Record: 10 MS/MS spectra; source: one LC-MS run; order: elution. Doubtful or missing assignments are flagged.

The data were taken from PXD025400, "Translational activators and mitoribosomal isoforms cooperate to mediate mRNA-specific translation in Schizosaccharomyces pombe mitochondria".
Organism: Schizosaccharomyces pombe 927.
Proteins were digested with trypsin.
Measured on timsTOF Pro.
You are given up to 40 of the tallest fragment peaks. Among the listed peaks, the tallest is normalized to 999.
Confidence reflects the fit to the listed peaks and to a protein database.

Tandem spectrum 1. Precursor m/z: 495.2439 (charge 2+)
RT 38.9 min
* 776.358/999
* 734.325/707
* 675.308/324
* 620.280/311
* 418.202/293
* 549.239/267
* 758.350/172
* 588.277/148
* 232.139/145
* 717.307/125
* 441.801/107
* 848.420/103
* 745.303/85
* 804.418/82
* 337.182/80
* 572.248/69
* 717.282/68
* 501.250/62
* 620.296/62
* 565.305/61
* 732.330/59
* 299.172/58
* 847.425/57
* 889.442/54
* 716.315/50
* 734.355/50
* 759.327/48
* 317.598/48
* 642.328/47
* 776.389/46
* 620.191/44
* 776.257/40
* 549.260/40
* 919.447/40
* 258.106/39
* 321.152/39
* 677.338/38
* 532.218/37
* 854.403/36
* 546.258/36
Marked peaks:
m/z 734.325: y7
m/z 620.280: y6
m/z 418.202: y4
m/z 549.239: y5
m/z 758.350: b8
m/z 232.139: y2
m/z 717.307: y7-NH3
m/z 299.172: internal ALN
m/z 716.315: y7-H2O
m/z 532.218: y5-NH3
Best hit: AALNAMADGR (confidence 0.99)
Mods: none | Explained intensity: 42% | Neutral mass: 988.473 Da | Stretches of unproven order: A1-L3, A7-D8, G9-R10
Apparently also in the isolation window: TITSSYYR (2+), giving y4 588.277, y5 675.308, y6 776.358, y7 889.442

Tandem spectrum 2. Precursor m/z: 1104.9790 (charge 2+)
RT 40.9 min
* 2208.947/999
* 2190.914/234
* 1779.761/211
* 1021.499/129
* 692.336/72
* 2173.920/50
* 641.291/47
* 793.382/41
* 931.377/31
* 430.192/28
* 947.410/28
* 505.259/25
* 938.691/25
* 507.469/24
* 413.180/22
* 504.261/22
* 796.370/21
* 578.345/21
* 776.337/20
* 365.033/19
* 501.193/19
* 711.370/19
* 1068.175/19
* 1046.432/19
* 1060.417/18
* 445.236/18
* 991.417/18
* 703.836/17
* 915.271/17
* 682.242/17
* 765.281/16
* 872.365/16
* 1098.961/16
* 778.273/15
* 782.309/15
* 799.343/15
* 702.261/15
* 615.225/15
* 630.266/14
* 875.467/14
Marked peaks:
m/z 2208.947: parent
m/z 1779.761: y16
m/z 1021.499: y9
m/z 692.336: y6
m/z 641.291: b6
m/z 793.382: y7
m/z 430.192: b4
m/z 947.410: y17 2+
m/z 413.180: internal SNPN
m/z 504.261: y4
m/z 776.337: y14-NH3 2+
m/z 501.193: internal PNSSD
m/z 1046.432: y19-H2O 2+
Best hit: VESNPNSSDEEDLTSTNNTR (confidence 0.90)
Mods: none | Explained intensity: 69% | Neutral mass: 2207.943 Da | Stretches of unproven order: V1-S3, P5-N6, S7-E11, D12-L13, S15-T16, N17-R20

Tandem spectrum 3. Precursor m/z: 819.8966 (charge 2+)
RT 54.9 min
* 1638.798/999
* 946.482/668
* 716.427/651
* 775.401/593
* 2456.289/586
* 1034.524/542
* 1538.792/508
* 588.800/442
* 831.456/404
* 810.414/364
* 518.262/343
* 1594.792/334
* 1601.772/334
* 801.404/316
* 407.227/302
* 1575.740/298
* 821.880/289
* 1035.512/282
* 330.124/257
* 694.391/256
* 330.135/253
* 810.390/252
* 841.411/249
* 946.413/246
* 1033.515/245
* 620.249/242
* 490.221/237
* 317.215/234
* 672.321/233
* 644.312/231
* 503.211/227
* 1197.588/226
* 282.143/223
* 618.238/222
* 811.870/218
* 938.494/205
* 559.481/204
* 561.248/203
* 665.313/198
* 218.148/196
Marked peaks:
m/z 946.482: y9
m/z 716.427: y7
m/z 831.456: y8
m/z 407.227: y8-H2O 2+
m/z 1033.515: y10
m/z 317.215: y3
m/z 218.148: y2
Best hit: LAEEYSDDSNVVVAK (confidence 0.90)
Mods: none | Explained intensity: 20% | Neutral mass: 1637.779 Da | Stretches of unproven order: L1-Y5, S9-V12, A14-K15

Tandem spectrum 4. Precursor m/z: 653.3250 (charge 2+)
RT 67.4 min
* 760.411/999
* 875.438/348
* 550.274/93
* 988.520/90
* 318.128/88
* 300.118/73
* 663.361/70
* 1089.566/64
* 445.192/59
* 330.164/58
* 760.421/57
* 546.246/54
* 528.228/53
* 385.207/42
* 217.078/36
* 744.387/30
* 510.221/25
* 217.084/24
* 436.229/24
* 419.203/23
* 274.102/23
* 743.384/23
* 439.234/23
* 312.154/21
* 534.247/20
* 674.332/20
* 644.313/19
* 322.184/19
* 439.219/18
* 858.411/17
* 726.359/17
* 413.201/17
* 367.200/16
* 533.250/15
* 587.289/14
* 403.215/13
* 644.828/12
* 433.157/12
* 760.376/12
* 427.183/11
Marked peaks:
m/z 760.411: y6
m/z 875.438: y7
m/z 550.274: y4
m/z 988.520: y8
m/z 318.128: b3
m/z 300.118: b3-H2O
m/z 663.361: y5
m/z 1089.566: y9
m/z 445.192: internal DTLD
m/z 330.164: internal DTL
m/z 546.246: b5
m/z 528.228: b5-H2O
m/z 217.084: b2
m/z 436.229: y3
m/z 419.203: y3-NH3
m/z 743.384: y6-NH3
m/z 312.154: internal DTL-H2O
m/z 644.313: parent-H2O 2+
m/z 322.184: y2
m/z 858.411: y7-NH3
m/z 413.201: b4-H2O
m/z 533.250: y4-NH3
Best hit: TDTLDPINNFR (confidence 0.99)
Mods: none | Explained intensity: 85% | Neutral mass: 1304.635 Da | Stretches of unproven order: T1-D2, F10-R11

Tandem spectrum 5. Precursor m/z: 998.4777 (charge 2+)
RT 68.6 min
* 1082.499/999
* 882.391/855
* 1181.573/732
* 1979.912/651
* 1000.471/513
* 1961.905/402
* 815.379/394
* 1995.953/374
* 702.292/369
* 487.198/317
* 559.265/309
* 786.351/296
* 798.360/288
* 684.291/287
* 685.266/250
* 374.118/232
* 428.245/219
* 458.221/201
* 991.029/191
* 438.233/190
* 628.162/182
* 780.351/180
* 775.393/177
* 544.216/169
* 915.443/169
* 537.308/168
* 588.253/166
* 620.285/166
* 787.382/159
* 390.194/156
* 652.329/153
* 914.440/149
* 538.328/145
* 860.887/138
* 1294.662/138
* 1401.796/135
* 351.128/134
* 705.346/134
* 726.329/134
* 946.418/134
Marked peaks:
m/z 1082.499: y9
m/z 882.391: y7
m/z 1181.573: y10
m/z 815.379: b7
m/z 702.292: b6
m/z 487.198: b4
m/z 798.360: b7-NH3
m/z 684.291: b6-H2O
m/z 685.266: b6-NH3
m/z 374.118: internal DEE
m/z 458.221: internal ETNI
m/z 438.233: y3
m/z 915.443: b8 iso1
m/z 537.308: y4
m/z 588.253: b5
m/z 787.382: a7
m/z 652.329: y5
m/z 914.440: b8
m/z 1294.662: y11
Best hit: IDEETNIVTVDDDVYQK (confidence 0.99)
Mods: none | Explained intensity: 56% | Neutral mass: 1994.941 Da | Stretches of unproven order: I1-E4, T9-V10, Y15-K17

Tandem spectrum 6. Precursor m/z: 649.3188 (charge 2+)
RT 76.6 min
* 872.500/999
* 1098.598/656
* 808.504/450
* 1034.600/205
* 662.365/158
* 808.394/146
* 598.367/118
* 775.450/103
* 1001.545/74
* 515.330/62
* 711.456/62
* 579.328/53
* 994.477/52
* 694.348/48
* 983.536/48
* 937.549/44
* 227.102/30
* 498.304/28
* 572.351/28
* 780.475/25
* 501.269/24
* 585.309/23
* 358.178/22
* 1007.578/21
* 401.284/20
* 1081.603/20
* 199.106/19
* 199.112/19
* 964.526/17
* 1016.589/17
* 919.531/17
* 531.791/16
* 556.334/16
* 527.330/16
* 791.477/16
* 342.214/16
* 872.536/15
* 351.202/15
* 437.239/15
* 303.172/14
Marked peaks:
m/z 808.394: y6
m/z 579.328: y4
m/z 994.477: y7
m/z 694.348: y5
m/z 303.172: y2
Best hit: GVFWNDYLQR (confidence 0.90)
Mods: none | Explained intensity: 8% | Neutral mass: 1296.623 Da | Stretches of unproven order: G1-F3, Y7-L8, Q9-R10
Apparently also in the isolation window: TVPEPIM[+15.9949]NLLR (2+), giving y3 401.284, y4 515.330, y5 662.365, y6 775.450, y7 872.500, y8 1001.545, y9 1098.598

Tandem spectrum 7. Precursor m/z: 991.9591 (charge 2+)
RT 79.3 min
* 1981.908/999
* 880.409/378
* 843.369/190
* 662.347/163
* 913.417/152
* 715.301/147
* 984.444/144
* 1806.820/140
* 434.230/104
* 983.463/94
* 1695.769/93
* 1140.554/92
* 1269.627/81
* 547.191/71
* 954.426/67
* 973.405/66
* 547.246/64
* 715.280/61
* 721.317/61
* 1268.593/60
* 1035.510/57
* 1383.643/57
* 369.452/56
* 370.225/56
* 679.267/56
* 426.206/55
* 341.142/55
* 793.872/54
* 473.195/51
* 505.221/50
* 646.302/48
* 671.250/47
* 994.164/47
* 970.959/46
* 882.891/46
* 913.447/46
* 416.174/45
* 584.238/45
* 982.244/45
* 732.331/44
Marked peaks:
m/z 880.409: y8
m/z 843.369: b8
m/z 662.347: y6
m/z 715.301: b7
m/z 1806.820: y16-H2O
m/z 434.230: y4
m/z 983.463: parent-NH3 2+
m/z 1140.554: y10
m/z 973.405: b9-NH3
m/z 473.195: b5
m/z 416.174: b4
m/z 584.238: b6-NH3
Best hit: SAQEGQNQFLSMVESEAK (confidence 0.90)
Mods: none | Explained intensity: 36% | Neutral mass: 1981.904 Da | Stretches of unproven order: S1-E4, Q6-N7, F9-L10, S11-M12, V13-E14, S15-K18

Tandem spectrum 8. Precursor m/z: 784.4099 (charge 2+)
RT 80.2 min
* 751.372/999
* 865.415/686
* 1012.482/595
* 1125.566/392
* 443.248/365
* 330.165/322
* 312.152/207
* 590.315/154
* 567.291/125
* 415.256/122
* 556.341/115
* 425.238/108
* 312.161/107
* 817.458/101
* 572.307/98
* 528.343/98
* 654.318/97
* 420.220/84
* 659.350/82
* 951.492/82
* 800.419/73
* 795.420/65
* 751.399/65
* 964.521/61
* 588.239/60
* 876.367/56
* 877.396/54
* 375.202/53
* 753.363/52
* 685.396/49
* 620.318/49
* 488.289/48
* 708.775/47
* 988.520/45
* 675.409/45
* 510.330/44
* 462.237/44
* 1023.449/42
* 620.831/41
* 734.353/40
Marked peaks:
m/z 751.372: y7
m/z 865.415: y8
m/z 1012.482: y9
m/z 1125.566: y10
m/z 443.248: b4
m/z 330.165: b3
m/z 312.152: b3-H2O
m/z 567.291: y5
m/z 415.256: a4
m/z 425.238: b4-H2O
m/z 654.318: y6
m/z 420.220: y4
m/z 800.419: b7-NH3
m/z 375.202: internal LFN
m/z 685.396: b6-H2O
m/z 488.289: internal ILFN
m/z 734.353: y7-NH3
Best hit: ISEILFNPSFSASR (confidence 0.99)
Mods: none | Explained intensity: 73% | Neutral mass: 1566.805 Da | Stretches of unproven order: I1-E3, S11-R14

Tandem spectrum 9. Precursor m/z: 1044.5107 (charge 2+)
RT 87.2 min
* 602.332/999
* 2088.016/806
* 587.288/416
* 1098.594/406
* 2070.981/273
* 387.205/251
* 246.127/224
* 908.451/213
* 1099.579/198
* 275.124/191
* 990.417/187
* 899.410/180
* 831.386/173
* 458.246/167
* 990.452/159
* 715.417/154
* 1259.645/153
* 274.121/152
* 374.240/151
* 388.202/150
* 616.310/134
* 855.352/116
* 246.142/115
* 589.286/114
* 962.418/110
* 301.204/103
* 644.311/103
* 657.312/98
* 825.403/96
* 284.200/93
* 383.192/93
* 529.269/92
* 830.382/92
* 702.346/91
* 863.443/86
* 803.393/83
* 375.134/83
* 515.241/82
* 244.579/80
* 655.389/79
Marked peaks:
m/z 602.332: y5
m/z 2088.016: parent
m/z 587.288: b5
m/z 1098.594: y10
m/z 387.205: b3
m/z 246.127: a2
m/z 990.417: b8
m/z 458.246: b4
m/z 715.417: y6
m/z 274.121: b2
m/z 374.240: y3
m/z 616.310: a6
m/z 962.418: a8
m/z 644.311: b6
m/z 830.382: b7
Best hit: C[+57.0215]LIAEGWC[+57.0215]PTANLPMVQK (confidence 0.99)
Mods: carbamidomethylation on C1 and carbamidomethylation on C8 | Explained intensity: 58% | Neutral mass: 2087.007 Da | Stretches of unproven order: C1-L2, P9-N12, P14-M15, V16-K18

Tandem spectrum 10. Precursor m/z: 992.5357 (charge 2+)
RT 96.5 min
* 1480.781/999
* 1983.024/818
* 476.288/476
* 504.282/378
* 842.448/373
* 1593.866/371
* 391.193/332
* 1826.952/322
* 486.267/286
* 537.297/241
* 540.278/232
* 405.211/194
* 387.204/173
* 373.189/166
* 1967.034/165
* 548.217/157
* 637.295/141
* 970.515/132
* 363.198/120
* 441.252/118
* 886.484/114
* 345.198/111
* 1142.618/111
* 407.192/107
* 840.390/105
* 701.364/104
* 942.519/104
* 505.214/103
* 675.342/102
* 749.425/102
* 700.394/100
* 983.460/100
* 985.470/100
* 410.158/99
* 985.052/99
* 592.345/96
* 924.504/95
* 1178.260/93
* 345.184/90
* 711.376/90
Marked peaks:
m/z 1480.781: y13
m/z 476.288: a5
m/z 504.282: b5
m/z 842.448: y7
m/z 1593.866: y14
m/z 391.193: b4
m/z 486.267: b5-H2O
m/z 537.297: y4
m/z 540.278: internal PNQSI
m/z 405.211: internal VAAY
m/z 373.189: b4-H2O
m/z 1142.618: b11
Best hit: GVSFLPNQSIVAAYNYIK (confidence 0.60)
Neutral mass: 1983.057 Da